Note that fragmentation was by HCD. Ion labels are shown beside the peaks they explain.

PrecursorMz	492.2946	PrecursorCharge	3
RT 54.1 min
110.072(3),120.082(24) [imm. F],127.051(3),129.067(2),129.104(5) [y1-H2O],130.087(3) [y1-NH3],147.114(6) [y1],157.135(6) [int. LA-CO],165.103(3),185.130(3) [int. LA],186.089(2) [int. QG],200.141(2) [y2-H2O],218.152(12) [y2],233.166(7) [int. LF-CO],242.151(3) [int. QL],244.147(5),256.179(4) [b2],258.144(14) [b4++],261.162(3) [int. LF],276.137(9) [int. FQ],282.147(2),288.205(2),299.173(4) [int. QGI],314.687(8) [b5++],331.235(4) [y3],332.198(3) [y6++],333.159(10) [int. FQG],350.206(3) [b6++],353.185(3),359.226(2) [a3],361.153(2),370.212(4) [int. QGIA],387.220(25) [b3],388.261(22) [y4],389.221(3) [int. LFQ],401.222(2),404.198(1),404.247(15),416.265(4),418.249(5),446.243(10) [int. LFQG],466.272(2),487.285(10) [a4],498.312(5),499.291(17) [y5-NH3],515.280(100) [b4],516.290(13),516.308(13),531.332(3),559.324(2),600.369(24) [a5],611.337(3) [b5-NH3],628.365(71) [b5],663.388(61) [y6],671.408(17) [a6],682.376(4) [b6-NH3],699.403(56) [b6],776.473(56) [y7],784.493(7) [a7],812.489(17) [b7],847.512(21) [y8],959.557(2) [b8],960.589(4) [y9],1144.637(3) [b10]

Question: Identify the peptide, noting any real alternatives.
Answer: RVMQLALFQGIAK - 0.99

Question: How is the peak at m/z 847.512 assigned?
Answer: Ion: y8. m/z: 847.512. Corresponds to the last 8 residues (ALFQGIAK), charge 1+.

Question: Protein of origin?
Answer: Peptidylprolyl isomerase domain and WD repeat-containing protein 1 (PPWD1, Q96BP3), residues 399 to 411.